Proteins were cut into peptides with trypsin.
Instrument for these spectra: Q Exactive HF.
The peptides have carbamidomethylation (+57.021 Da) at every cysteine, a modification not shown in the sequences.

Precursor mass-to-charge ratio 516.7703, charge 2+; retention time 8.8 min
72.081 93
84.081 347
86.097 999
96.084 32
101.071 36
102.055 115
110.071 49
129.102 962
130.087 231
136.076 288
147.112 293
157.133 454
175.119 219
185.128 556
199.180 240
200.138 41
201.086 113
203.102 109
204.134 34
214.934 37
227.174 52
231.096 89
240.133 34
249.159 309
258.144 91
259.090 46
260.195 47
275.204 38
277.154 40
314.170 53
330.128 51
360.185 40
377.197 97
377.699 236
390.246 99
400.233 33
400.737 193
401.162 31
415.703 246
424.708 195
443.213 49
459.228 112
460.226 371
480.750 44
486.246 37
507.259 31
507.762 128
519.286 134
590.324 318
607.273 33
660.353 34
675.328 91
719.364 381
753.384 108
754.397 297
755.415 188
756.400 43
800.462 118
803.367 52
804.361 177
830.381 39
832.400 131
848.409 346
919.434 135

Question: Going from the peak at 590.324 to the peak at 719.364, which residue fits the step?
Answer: The peaks are 129.040 apart, matching glutamate (E) with residue mass 129.043.

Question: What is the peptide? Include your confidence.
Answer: LAEEAESKR
Confidence: 99%

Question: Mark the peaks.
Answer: {"y1": 175.119, "y3": 390.246, "y4": 519.286, "y5": 590.324, "y6": 719.364, "y6 2+": 360.185, "y7": 848.409, "y7 2+": 424.708, "y8 2+": 460.226, "b2": 185.128, "b3": 314.170, "b4": 443.213, "y7-H2O 2+": 415.703, "a2": 157.133, "p-H2O 2+": 507.762, "internal AE": 201.086, "internal EE-CO": 231.096, "internal EE": 259.090, "internal AEE": 330.128, "imm(K-NH3)": 84.081, "imm(L/I)": 86.097, "imm(E)": 102.055}

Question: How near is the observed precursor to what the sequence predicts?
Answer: Referenced to the computed m/z of 516.7696, the error is +1.3 ppm.

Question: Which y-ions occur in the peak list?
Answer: y1, y3, y4, y5, y6, y7 and y8.